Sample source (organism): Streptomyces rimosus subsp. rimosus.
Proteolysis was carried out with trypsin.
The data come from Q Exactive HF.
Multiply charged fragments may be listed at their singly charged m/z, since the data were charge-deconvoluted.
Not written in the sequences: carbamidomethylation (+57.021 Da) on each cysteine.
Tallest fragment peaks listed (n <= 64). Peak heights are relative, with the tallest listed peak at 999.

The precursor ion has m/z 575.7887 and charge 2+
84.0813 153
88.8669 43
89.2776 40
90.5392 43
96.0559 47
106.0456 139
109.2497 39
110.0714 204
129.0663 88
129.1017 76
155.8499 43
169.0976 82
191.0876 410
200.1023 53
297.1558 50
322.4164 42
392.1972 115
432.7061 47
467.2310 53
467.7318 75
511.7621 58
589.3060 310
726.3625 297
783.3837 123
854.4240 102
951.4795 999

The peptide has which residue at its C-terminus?
Arginine, symbol R.

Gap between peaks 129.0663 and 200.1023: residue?
The residue mass of alanine (A) is 71.0371, which matches the gap of 71.0360.

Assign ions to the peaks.
589.3060 y6 | 726.3625 y7 | 783.3837 y8 | 392.1972 y8++ | 854.4240 y9 | 951.4795 y10 | 511.7621 y11++ | 129.0663 b2 | 200.1023 b3 | 297.1558 b4 | 467.2310 y10-H2O++ | 467.7318 y10-NH3++ | 169.0976 internal-AP | 110.0714 imm. H

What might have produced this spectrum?
AGAPAGHGQATGR (prob. 0.99)